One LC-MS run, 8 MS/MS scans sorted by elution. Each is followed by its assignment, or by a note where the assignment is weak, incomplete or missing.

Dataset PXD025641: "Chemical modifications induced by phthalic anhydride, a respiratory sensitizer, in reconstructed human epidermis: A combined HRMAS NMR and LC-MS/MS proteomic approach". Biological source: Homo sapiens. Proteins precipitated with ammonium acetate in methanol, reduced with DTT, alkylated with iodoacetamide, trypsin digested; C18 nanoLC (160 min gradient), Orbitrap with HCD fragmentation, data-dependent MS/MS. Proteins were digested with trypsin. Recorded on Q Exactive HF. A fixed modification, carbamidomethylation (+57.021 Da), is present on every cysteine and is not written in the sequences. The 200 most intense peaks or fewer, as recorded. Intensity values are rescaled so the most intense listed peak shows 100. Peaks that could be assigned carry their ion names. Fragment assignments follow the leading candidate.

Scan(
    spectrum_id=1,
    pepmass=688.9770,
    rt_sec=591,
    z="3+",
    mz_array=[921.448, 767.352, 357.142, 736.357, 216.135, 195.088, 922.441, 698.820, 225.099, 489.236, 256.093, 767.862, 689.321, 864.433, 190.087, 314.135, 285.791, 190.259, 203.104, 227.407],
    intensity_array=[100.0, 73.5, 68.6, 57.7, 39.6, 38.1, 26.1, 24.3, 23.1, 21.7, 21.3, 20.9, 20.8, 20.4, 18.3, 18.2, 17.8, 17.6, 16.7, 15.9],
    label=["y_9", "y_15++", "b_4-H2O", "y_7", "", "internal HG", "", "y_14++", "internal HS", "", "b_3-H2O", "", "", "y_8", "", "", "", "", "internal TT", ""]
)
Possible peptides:
1. GDTTRHGHSGHGQSTQTGSR selected as M+1 (90%)
Molecular formula: C79H126N34O32
Backbone bonds with an ion: 5 of 19

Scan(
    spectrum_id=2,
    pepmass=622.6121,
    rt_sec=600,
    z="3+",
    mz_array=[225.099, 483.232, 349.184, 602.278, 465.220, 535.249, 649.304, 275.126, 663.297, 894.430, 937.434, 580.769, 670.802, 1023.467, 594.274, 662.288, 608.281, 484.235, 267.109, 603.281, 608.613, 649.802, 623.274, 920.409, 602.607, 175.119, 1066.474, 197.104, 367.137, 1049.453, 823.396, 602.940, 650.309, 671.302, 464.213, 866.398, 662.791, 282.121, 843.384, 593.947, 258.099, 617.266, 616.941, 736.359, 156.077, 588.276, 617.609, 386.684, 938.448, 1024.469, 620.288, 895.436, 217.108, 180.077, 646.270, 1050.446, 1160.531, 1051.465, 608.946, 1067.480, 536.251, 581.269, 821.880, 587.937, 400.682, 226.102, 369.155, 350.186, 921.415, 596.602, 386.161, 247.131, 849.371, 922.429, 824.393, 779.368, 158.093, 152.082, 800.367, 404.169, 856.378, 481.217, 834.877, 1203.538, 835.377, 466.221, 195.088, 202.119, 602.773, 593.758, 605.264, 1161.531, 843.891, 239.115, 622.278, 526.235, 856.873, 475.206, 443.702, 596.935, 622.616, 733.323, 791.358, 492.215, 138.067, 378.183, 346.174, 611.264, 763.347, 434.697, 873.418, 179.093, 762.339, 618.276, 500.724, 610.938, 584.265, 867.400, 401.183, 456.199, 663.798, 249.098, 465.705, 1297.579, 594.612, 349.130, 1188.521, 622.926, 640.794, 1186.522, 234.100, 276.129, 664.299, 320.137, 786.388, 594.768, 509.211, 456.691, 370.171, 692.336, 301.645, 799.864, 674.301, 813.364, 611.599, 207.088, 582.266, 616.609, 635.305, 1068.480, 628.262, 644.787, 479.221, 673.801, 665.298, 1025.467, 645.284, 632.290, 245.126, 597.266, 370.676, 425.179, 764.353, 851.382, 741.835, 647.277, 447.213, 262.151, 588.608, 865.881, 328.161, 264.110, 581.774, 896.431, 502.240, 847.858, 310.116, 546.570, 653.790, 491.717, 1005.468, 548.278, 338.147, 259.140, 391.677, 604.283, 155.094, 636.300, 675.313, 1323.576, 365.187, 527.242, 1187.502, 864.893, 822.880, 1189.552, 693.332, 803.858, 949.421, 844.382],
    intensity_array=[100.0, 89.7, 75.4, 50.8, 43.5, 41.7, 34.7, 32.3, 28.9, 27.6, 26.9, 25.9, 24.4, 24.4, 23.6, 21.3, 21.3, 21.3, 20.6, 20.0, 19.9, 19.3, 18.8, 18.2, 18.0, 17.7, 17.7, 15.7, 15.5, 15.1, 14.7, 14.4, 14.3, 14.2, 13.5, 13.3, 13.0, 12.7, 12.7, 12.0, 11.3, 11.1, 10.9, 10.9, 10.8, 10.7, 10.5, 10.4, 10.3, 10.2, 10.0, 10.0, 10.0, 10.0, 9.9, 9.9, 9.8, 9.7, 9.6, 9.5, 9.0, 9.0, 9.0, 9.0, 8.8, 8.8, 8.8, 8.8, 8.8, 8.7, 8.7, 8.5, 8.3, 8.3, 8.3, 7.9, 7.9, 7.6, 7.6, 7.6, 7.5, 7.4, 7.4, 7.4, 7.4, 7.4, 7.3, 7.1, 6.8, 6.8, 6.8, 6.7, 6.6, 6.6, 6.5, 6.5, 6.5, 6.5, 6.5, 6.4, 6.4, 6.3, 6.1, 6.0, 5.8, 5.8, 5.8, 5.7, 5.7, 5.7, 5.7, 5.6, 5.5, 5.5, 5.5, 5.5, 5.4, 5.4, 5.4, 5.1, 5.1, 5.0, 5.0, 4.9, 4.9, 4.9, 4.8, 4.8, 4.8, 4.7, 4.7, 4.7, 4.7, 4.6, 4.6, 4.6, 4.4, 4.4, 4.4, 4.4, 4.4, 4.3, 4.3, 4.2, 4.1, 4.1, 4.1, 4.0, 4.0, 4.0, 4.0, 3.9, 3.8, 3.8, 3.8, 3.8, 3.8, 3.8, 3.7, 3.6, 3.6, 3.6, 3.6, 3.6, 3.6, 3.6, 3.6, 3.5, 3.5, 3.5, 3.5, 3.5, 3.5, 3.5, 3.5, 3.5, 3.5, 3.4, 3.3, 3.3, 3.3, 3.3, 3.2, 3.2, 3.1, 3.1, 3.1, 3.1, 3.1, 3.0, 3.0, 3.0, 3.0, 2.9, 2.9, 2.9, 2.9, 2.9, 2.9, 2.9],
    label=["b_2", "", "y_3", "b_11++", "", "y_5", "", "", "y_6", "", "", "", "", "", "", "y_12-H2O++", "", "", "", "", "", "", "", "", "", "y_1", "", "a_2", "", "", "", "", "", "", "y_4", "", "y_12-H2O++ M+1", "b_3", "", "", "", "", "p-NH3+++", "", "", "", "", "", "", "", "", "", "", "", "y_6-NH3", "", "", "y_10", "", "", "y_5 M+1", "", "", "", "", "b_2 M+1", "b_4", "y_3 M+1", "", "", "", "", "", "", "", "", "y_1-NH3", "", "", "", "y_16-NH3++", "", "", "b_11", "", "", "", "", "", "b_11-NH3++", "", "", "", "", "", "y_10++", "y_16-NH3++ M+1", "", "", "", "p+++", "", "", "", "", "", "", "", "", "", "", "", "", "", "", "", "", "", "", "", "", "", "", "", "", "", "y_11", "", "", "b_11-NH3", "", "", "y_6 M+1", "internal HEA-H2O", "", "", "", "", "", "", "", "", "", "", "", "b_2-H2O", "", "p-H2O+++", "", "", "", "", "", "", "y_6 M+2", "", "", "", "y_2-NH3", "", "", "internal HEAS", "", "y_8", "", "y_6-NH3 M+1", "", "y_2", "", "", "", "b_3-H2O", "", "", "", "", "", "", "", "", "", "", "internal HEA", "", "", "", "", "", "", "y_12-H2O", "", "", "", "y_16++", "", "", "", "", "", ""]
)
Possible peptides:
1. HSGSRH[+15.9949]HEASTQADSSR (35%)
2. HSGSRHH[+15.9949]EASTQADSSR (30%)

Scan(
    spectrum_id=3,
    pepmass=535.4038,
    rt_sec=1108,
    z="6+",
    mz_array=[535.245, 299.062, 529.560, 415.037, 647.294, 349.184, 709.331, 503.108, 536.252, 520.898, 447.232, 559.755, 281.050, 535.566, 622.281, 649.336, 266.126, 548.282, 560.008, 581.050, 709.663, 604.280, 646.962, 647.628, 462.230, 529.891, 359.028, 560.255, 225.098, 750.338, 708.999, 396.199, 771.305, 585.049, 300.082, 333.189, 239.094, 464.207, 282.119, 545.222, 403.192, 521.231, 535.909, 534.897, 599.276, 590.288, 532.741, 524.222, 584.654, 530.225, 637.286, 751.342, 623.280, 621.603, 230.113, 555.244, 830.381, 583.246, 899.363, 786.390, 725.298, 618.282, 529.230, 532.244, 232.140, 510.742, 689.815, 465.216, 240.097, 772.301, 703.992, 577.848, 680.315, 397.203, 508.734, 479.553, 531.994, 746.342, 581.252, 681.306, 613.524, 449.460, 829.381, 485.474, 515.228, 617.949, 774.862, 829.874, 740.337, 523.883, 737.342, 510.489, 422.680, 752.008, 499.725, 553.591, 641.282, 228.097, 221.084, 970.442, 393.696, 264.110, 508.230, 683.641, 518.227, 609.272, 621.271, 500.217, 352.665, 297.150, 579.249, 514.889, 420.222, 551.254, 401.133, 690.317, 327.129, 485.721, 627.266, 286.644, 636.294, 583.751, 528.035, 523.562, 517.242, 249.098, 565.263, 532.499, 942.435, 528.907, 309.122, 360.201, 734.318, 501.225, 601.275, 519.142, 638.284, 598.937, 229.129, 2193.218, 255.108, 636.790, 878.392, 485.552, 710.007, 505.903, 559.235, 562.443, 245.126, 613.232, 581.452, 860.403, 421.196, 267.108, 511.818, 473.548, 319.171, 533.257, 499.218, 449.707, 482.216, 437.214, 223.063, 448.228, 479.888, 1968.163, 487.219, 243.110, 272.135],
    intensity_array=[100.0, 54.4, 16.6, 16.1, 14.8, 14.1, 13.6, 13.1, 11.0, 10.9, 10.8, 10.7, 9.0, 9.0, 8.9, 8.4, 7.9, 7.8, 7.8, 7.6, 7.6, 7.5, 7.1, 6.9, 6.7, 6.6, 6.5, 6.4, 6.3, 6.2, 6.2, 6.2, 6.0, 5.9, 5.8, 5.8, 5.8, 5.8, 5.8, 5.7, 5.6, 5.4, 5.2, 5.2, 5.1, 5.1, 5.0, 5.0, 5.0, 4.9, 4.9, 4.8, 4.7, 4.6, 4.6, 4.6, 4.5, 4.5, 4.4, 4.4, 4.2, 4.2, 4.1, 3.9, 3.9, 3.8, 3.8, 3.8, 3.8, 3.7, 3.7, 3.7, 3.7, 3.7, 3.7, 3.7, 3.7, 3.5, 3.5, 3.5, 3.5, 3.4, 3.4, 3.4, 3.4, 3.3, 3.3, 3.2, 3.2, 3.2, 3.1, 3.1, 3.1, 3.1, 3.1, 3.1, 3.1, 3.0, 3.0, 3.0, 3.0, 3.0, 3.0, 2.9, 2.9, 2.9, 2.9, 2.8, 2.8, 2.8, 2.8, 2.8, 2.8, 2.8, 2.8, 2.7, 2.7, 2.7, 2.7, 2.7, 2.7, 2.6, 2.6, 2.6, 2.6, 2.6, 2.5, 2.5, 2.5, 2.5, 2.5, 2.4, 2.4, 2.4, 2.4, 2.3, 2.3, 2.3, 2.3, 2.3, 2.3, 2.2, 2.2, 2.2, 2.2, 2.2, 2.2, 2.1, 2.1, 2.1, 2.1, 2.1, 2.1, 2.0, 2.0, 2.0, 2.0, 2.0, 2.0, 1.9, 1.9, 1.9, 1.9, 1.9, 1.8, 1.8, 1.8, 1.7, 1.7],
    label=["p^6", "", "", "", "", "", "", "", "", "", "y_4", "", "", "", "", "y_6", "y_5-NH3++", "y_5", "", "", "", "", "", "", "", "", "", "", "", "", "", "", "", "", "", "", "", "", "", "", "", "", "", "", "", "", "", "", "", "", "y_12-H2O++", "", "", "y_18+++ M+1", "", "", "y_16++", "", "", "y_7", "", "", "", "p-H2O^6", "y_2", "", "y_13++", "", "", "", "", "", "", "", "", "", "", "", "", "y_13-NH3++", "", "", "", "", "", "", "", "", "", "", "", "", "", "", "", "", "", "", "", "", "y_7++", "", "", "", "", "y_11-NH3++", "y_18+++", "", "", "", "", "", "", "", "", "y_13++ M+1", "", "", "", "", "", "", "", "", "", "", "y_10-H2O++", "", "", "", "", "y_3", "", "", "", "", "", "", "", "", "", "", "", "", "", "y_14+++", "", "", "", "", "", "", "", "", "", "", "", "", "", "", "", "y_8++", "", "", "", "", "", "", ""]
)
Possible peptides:
1. GGRQGYHHEHSVDSSGHSGSHHSHTTSQGR selected as M+1 (50%)
2. GGRQ[+0.9840]GYHHEHSVDSSGHSGSHHSHTTSQGR (40%)

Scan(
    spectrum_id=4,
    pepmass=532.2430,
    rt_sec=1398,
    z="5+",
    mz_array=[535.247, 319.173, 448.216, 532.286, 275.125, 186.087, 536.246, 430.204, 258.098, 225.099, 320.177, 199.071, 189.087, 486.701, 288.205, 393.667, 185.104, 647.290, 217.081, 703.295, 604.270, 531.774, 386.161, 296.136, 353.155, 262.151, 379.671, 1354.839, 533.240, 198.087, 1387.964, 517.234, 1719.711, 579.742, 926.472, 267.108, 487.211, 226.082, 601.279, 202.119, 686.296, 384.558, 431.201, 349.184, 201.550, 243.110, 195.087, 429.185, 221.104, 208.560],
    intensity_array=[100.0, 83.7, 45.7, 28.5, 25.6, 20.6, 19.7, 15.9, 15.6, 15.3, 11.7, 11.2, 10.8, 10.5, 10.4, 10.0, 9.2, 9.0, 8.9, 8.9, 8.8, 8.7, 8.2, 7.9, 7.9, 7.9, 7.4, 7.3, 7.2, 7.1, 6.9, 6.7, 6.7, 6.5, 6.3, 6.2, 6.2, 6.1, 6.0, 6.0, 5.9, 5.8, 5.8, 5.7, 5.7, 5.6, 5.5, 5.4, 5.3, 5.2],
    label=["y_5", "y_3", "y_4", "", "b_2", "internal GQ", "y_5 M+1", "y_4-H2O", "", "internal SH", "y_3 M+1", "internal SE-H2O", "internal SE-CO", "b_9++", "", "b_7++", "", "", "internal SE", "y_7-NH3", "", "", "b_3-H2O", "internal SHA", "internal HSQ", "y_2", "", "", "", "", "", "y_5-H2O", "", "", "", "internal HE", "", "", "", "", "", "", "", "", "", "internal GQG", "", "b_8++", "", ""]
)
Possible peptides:
1. HHEASSHADISRHSQAGQGQSEGSR selected as M+1 (40%)
2. HHEASSHADISRHSQ[+0.9840]AGQGQSEGSR (20%)
3. HHEASSHADISRHSQAGQGQ[+0.9840]SEGSR (15%)
4. HHEASSHADISRHSQAGQ[+0.9840]GQSEGSR (10%)

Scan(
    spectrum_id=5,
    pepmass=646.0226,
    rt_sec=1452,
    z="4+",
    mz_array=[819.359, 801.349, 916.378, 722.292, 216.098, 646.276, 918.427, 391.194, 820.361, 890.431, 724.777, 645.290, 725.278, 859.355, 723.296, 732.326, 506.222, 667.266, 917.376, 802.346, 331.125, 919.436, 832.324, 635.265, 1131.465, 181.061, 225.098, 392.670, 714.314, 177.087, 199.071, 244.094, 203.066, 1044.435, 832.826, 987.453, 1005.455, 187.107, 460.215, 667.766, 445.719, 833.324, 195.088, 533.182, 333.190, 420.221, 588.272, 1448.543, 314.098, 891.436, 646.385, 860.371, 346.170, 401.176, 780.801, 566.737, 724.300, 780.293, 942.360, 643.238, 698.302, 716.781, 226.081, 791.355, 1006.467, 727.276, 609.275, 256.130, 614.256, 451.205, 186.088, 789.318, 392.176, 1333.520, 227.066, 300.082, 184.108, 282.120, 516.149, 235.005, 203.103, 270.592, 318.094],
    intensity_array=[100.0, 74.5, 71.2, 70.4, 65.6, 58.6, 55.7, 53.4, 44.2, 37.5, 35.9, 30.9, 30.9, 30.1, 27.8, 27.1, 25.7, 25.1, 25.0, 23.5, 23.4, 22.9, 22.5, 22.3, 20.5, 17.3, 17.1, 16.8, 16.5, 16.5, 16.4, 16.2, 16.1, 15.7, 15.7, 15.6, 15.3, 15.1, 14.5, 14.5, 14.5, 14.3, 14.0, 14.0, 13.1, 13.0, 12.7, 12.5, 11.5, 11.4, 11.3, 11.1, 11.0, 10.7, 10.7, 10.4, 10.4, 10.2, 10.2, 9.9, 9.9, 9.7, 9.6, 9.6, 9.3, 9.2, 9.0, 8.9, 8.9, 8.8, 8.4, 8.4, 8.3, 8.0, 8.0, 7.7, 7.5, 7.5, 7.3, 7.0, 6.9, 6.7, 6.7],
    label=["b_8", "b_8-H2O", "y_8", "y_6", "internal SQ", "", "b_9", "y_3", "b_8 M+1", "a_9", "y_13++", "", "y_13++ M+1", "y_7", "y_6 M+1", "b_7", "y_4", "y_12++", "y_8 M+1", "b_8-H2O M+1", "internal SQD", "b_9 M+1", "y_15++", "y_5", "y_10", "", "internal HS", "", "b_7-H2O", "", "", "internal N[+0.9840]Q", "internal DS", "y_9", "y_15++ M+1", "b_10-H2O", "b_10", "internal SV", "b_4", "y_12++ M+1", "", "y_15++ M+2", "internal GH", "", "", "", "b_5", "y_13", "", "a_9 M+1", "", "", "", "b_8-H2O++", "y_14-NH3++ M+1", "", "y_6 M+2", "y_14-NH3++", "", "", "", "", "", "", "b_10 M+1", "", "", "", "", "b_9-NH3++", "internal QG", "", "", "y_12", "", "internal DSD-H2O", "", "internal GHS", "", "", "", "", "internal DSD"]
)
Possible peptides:
1. TSRN[+0.9840]QGSSVSQDSDSQGHSEDSER (85%)
Molecular formula: C96H153N35O49
Mass error: +2.2 ppm
Backbone bonds with an ion: 16 of 23

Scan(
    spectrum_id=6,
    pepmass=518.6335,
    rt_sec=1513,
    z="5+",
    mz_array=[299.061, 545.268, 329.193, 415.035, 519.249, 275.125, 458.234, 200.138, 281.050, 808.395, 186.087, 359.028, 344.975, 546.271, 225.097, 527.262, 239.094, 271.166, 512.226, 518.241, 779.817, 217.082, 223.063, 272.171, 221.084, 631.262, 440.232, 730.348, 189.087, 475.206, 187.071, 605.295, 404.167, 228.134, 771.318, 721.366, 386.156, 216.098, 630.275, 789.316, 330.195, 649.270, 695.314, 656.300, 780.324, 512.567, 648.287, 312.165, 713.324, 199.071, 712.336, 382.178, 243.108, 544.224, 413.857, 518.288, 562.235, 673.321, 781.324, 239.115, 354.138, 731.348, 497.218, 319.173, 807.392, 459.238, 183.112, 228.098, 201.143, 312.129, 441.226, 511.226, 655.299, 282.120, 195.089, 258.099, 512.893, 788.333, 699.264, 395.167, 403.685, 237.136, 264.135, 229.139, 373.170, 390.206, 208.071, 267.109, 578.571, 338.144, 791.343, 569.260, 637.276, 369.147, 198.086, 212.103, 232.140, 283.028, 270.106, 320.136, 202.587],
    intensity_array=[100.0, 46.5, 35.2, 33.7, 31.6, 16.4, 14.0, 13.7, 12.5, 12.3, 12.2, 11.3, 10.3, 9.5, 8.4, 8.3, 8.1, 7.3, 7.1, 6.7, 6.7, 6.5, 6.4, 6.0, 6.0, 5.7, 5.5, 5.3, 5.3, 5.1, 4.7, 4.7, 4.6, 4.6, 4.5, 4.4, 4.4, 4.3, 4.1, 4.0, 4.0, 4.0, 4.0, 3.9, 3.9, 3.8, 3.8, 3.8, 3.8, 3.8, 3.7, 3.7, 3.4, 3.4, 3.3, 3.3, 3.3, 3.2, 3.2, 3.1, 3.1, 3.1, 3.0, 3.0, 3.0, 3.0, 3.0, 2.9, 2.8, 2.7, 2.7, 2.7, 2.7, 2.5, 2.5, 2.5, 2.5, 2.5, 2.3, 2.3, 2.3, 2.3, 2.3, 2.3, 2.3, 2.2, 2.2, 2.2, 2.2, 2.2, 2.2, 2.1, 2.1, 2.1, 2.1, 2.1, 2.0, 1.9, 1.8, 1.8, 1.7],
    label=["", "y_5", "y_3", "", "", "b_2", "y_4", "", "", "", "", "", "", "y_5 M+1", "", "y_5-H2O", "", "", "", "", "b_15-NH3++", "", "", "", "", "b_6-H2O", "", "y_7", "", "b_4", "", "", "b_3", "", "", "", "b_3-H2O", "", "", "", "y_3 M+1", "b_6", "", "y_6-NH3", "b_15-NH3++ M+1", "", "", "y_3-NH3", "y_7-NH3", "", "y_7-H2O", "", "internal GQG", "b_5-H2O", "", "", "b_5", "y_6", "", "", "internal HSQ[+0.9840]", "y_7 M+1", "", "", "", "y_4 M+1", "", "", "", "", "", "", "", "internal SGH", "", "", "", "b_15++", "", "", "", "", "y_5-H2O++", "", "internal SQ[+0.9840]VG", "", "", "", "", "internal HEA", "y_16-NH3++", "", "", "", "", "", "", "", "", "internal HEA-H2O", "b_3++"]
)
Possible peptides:
1. HHEASSRADSSGHSQ[+0.9840]VGQGQSEGPR (70%)
2. HHEASSRADSSGHSQVGQ[+0.9840]GQSEGPR (10%)
3. HHEASSRADSSGHSQVGQGQSEGPR selected as M+1 (5%)

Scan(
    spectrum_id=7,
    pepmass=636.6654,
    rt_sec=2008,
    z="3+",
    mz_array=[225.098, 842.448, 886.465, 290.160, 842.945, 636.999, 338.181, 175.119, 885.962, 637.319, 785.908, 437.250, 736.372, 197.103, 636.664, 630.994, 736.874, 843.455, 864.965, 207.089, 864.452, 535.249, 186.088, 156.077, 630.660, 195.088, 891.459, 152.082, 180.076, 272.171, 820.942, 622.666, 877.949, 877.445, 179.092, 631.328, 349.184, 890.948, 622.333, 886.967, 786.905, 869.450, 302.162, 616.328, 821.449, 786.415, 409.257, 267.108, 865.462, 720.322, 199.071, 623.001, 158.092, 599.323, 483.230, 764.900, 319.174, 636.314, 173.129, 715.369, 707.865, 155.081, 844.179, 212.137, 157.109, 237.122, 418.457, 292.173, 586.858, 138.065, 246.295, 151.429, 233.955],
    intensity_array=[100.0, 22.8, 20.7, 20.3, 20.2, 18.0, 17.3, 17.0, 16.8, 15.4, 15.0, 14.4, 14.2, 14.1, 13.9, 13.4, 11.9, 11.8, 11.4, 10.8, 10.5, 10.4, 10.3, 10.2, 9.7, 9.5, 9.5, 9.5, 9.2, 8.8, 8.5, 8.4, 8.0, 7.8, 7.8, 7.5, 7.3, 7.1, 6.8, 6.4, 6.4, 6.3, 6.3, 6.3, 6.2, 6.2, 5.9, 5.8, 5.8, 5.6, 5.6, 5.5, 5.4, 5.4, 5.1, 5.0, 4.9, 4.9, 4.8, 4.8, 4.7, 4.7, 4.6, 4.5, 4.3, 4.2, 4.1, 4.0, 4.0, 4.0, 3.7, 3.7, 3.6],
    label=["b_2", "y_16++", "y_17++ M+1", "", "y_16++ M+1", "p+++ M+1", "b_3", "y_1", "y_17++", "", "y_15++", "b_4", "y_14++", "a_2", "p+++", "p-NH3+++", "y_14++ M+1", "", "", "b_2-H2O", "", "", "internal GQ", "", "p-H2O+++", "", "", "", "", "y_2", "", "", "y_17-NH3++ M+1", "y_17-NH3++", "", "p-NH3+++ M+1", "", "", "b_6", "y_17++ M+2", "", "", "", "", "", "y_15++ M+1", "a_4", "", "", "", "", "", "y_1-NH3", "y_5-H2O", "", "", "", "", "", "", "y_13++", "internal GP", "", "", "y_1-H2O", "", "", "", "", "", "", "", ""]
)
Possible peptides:
1. HSLVGQGQSSGPRTSR[+0.9840]PR (45%)
2. HSLVGQGQSSGPR[+0.9840]TSRPR (35%)
3. HSLVGQGQ[+0.9840]SSGPRTSRPR (5%)

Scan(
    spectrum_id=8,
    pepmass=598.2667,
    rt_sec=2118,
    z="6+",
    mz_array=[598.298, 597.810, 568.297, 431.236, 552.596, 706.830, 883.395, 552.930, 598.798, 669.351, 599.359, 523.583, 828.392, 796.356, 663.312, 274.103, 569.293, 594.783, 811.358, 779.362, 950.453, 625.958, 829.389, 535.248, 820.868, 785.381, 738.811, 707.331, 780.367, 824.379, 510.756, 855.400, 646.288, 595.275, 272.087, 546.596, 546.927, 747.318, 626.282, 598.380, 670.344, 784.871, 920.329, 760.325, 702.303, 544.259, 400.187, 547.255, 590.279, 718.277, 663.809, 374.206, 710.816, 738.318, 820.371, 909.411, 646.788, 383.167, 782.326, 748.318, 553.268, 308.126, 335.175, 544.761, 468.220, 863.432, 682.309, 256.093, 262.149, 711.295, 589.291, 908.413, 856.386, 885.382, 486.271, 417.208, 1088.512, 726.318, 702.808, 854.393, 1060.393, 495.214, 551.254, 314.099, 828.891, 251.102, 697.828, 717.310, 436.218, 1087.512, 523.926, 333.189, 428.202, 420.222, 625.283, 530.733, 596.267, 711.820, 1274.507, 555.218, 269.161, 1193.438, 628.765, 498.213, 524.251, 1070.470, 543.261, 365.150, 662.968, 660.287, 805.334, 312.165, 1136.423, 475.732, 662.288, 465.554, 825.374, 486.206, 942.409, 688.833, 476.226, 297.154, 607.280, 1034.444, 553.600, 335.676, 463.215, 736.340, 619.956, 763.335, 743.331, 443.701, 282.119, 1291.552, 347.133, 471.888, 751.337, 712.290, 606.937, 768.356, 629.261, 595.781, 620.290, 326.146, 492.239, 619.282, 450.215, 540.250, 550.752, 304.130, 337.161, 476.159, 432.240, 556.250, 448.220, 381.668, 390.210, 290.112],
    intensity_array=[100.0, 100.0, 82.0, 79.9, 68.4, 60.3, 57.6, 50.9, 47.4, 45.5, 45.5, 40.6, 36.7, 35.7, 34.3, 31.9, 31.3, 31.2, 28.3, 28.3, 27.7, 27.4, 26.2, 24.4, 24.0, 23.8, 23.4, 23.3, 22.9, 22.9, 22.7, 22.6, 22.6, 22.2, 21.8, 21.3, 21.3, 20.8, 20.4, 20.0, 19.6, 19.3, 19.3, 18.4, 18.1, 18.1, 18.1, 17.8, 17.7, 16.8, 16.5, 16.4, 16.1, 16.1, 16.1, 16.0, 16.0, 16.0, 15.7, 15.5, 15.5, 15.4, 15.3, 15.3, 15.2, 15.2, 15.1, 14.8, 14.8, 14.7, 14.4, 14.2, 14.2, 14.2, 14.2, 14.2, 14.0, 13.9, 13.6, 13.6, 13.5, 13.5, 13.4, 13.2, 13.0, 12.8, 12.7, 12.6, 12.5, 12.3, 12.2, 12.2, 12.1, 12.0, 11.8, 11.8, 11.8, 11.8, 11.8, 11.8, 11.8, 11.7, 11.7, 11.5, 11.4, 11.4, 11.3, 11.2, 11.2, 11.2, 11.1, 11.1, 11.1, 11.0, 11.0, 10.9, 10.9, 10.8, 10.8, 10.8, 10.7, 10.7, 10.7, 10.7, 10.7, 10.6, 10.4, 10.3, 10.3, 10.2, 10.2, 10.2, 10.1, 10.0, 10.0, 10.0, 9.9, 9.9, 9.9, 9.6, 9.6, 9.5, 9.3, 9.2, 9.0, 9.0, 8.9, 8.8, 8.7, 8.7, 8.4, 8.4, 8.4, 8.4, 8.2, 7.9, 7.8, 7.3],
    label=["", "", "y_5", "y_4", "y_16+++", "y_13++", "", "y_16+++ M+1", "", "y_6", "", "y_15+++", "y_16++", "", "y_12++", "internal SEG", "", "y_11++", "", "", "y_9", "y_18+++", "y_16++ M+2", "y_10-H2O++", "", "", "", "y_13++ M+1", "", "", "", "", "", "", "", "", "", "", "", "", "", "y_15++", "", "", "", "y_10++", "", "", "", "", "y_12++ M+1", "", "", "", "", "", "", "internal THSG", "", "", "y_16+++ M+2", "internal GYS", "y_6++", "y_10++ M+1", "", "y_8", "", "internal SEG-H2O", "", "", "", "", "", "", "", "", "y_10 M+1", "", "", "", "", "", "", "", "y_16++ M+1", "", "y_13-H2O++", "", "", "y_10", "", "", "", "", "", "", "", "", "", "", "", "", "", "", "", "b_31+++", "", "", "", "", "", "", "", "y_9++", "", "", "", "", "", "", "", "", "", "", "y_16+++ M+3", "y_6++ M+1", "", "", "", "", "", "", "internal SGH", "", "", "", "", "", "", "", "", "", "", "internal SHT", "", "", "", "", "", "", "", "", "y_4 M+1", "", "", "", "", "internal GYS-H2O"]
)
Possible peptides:
1. TTGRRGSGHSEYSDSEGYSGVSHTHSGHTHGQAR selected as M+2 (90%)
Molecular formula: C144H216N54O55
Backbone bonds with an ion: 13 of 33